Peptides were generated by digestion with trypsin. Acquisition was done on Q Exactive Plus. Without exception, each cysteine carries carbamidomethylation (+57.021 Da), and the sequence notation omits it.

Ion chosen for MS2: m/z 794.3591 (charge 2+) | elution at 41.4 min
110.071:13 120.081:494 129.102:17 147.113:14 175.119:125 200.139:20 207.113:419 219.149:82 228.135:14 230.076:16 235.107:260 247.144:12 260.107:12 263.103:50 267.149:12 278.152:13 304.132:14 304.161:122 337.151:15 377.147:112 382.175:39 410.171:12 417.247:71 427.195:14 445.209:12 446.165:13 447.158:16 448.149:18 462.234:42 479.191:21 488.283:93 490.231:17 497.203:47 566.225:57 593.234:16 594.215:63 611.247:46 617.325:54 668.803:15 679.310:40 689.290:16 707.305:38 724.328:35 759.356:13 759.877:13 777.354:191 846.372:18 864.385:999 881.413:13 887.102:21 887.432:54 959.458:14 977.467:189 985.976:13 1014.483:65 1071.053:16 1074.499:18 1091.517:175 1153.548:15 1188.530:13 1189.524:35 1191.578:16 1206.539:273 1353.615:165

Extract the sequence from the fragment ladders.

The precursor ion (m/z 794.3591, charge 2+) has a neutral mass of 1586.704 Da.

y ladder, starting at 19.018 for water plus a proton, read from the C-terminus:
y1 175.119: +156.101 = R
y2 304.161: +129.042 = E
y3 417.247: +113.086 = L/I
y4 488.283: +71.036 = A
y5 617.325: +129.042 = E
y6 777.354: +160.029 = C(+57.02)
y7 864.385: +87.031 = S
y8 977.467: +113.082 = L/I
y9 1091.517: +114.050 = N
y10 1206.539: +115.022 = D
y11 1353.615: +147.076 = F
Remaining mass between the last y ion and MH+: 234.10 = perhaps A + Y, or F + S, or H + P (order unknown)

Start at 1.007 (a proton) and follow the b series from the N-terminus:
b2 235.107: +234.100 = perhaps A + Y, or F + S, or H + P (order unknown)
b3 382.175: +147.068 = F
b4 497.203: +115.028 = D
b5 611.247: +114.044 = N
b6 724.328: +113.081 = L/I

Sequence with mass gaps: [gap 234.100]FDNLSCEALER. I and L are not distinguished.

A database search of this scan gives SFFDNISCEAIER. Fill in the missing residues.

234.100 Da is SF, whose residues add up to 234.100.
Its calculated mass is 1586.704 Da, and the precursor gives 1586.704.

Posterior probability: 0.99
Peak annotations: y7 = 864.39 | imm F = 120.08 | a2 = 207.11 | y10 = 1206.54 | b2 = 235.11 | y6 = 777.35 | y8 = 977.47 | y9 = 1091.52 | y11 = 1353.62 | y1 = 175.12 | y2 = 304.16 | int(FDN) = 377.15 | y4 = 488.28 | y3 = 417.25 | b5-NH3 = 594.22 | y5 = 617.33 | int(FD) = 263.10 | b4 = 497.20 | b5 = 611.25 | b3 = 382.18 | b6-NH3 = 707.31 | y10-NH3 = 1189.52 | b6 = 724.33 | b4-H2O = 479.19 | int(NI-CO) = 200.14 | y7-H2O = 846.37 | int(SCEA) = 448.15 | int(FDNI) = 490.23 | b5-H2O = 593.23 | int(DN) = 230.08 | y8-H2O = 959.46 | int(NI) = 228.14 | y10-H2O = 1188.53 | int(FFD) = 410.17